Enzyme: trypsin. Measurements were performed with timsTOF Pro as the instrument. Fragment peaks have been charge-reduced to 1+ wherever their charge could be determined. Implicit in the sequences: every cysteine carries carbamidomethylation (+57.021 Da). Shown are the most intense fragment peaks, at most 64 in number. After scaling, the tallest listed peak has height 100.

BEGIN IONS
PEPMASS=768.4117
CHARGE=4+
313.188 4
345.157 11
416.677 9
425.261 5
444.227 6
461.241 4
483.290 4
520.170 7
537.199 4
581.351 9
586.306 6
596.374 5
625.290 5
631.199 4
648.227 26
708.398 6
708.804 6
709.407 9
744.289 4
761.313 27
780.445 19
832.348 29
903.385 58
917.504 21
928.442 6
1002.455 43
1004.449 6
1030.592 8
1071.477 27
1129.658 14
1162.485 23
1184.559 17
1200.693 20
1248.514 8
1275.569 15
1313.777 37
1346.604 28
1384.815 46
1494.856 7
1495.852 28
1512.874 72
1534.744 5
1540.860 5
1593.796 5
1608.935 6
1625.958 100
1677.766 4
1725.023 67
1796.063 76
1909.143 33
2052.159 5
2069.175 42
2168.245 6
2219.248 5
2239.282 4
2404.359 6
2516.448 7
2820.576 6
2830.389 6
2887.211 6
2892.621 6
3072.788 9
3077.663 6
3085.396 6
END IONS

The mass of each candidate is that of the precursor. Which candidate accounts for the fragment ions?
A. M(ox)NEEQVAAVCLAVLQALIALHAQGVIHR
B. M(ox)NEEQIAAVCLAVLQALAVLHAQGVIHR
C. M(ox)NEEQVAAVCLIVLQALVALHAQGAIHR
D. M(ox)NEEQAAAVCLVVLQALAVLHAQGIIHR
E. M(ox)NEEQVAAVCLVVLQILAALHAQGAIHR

Answer B: M(ox)NEEQIAAVCLAVLQALAVLHAQGVIHR. Matched fragment ions of the b and y series: 8 for A, 27 for B, 3 for C, 3 for D and 3 for E.

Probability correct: 99%
Marked peaks:
m/z 425.261: y3
m/z 581.351: y5
m/z 709.407: y6
m/z 780.445: y7
m/z 917.504: y8
m/z 1030.592: y9
m/z 1129.658: y10
m/z 1200.693: y11
m/z 1313.777: y12
m/z 1384.815: y13
m/z 1512.874: y14
m/z 1625.958: y15
m/z 1725.023: y16
m/z 1796.063: y17
m/z 1909.143: y18
m/z 2069.175: y19
m/z 2168.245: y20
m/z 2239.282: y21
m/z 520.170: b4
m/z 648.227: b5
m/z 761.313: b6
m/z 832.348: b7
m/z 903.385: b8
m/z 1002.455: b9
m/z 1162.485: b10
m/z 1275.569: b11
m/z 1346.604: b12
m/z 1495.852: y14-NH3
m/z 1608.935: y15-NH3
m/z 2052.159: y19-NH3
m/z 631.199: b5-NH3
m/z 744.289: b6-NH3
m/z 313.188: int. QIA
m/z 345.157: int. CLA
m/z 444.227: int. AVCL